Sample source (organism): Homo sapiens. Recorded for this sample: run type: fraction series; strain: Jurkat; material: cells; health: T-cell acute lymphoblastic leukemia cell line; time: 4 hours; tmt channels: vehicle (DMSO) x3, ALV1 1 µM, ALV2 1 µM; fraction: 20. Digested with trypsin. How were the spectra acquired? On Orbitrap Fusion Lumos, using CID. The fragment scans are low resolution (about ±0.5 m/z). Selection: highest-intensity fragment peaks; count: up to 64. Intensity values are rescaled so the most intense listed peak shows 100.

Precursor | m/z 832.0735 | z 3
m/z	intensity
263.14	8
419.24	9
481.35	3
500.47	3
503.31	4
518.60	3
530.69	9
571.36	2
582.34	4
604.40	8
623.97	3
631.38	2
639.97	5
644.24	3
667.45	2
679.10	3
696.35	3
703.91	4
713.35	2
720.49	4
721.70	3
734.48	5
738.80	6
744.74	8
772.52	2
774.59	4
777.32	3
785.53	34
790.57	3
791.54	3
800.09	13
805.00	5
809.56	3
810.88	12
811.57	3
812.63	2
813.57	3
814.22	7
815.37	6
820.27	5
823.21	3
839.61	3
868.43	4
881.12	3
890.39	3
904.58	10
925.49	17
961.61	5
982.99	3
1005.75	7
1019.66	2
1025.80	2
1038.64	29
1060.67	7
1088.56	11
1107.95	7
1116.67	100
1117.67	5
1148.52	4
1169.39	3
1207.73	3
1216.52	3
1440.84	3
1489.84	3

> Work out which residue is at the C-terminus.
F (phenylalanine).

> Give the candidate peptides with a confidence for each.
[TMT6plex]-QAAAYGLGVM[Oxidation]AQYGGDNYRPF
How sure: 99%

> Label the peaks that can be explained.
263.14: y2
419.24: y3
582.34: y4
696.35: y5
811.57: y6
868.43: y7
925.49: y8
1088.56: y9
1216.52: y10
881.12: y16++
500.47: b3
571.36: b4
734.48: b5
904.58: b7
961.61: b8
1060.67: b9
1207.73: b10
604.40: b10++
639.97: b11++
703.91: b12++
785.53: b13++
1038.64: b18++
1116.67: b19++
805.00: b14-H2O++